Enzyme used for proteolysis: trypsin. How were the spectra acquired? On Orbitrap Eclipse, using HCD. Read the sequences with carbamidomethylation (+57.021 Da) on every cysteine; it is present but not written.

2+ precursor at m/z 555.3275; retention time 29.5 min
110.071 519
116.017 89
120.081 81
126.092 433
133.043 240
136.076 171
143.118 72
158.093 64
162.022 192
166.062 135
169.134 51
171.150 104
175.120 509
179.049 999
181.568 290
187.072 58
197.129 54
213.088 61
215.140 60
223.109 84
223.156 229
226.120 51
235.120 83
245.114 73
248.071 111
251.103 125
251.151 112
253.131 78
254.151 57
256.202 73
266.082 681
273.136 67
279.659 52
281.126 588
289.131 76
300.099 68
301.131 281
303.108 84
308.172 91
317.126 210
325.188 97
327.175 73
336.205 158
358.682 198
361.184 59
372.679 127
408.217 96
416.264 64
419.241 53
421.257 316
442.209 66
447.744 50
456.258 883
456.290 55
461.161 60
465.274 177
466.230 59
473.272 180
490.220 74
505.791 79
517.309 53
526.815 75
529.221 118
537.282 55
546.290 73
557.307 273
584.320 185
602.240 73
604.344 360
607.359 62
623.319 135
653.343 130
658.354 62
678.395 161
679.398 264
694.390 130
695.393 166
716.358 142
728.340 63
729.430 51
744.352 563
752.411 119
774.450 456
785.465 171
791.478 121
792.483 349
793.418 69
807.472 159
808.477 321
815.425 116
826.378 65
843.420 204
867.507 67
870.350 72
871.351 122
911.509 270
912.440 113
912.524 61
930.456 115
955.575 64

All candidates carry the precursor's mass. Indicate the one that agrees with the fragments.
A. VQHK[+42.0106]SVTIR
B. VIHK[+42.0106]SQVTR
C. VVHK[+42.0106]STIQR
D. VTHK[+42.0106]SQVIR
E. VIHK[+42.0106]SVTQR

C, which is VVHK[+42.0106]STIQR. In terms of matched b and y ions, the counts are 2 for A, 3 for B, 11 for C, 2 for D and 4 for E.

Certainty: firm, 99%
Peaks accounted for:
  175.120 y1
  416.264 y3
  517.309 y4
  604.344 y5
  774.450 y6
  911.509 y7
  456.258 y7^2+
  505.791 y8^2+
  336.205 b3
  694.390 b6
  807.472 b7
  158.093 y1-NH3
  447.744 y7-NH3^2+
  171.150 a2
  110.071 H immonium
  126.092 K(ac)-NH3 immonium
  143.118 K(ac) immonium